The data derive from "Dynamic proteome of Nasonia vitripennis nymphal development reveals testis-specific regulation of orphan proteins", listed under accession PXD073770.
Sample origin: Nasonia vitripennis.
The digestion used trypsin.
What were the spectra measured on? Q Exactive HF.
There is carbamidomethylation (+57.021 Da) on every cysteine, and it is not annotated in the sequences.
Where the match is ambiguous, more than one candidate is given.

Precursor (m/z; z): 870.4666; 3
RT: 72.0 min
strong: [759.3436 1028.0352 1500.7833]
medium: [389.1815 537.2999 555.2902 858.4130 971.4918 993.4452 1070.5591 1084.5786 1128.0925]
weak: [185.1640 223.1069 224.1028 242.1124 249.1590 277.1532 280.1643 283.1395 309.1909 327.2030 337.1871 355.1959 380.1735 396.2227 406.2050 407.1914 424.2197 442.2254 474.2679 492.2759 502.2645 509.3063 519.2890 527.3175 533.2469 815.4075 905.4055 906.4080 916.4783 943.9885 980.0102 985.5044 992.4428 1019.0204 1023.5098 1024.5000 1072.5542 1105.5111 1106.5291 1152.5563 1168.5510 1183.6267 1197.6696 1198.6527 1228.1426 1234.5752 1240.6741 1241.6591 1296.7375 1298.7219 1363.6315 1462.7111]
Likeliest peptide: GPSISLPAGGSGKPYGIVIVPETCPR
Chance of being right: 0.99
PTMs: only the fixed ones
Monoisotopic mass: 2608.3683 Da
Error: +3.7 ppm
Matched intensity: 61%
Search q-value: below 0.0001
Neutral mass: 2608.378 Da
Residues whose order the peaks leave open: G1-P2, P7-A8, G9-K13, P14-Y15, G16-I17, P21-E22, T23-R26
Ion assignments: 224.1028: b3-H2O+, 242.1124: b3+, 283.1395: int(PAGG), 327.2030: a4+, 337.1871: b4-H2O+, 355.1959: b4+, 380.1735: y6++, 424.2197: b5-H2O+, 442.2254: b5+, 533.2469: y4+, 537.2999: b6-H2O+, 555.2902: b13++, 759.3436: y6+, 858.4130: y7+, 943.9885: y18++, 971.4918: y8+, 1019.0204: y20-H2O++, 1028.0352: y20++, 1070.5591: y9+, 1084.5786: y21++, 1128.0925: y22++, 1228.1426: y24++, 1240.6741: y11+, 1500.7833: y13+